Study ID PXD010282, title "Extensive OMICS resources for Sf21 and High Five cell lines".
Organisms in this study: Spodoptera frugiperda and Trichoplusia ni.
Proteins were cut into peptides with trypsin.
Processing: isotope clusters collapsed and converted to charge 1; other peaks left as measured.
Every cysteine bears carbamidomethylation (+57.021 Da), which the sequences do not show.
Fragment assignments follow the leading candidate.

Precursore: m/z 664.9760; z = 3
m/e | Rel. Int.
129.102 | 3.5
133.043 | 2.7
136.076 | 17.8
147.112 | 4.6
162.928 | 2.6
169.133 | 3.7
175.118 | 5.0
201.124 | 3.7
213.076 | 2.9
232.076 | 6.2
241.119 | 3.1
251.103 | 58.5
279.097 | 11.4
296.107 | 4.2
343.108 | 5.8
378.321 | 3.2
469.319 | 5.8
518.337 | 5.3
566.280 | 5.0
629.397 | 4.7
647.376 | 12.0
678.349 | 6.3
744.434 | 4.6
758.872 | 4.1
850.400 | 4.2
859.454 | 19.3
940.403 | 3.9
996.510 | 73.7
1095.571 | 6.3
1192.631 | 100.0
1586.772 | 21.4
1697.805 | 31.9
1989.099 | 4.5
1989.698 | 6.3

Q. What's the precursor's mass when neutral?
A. With 1.00728 as the proton mass, (m/z − 1.00728) × 3 = 1991.906 Da.

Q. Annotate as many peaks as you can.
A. {"175.118": "y1", "629.397": "y5", "859.454": "y7", "996.510": "y8", "1095.571": "y9", "1192.631": "y10", "678.349": "y11 2+", "1586.772": "y13", "279.097": "b2", "1697.805": "y14-NH3", "251.103": "a2", "232.076": "int. AC", "133.043": "imm(C(cam))", "136.076": "imm(Y)"}

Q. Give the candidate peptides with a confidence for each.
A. DYQACYPVHDDLEIVR
Confidence in the match: 99%
Other candidates: none

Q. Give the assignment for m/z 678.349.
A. The ion y11 2+ gives the peak at m/z 678.349; it corresponds to the last 11 residues (YPVHDDLEIVR), charge 2+.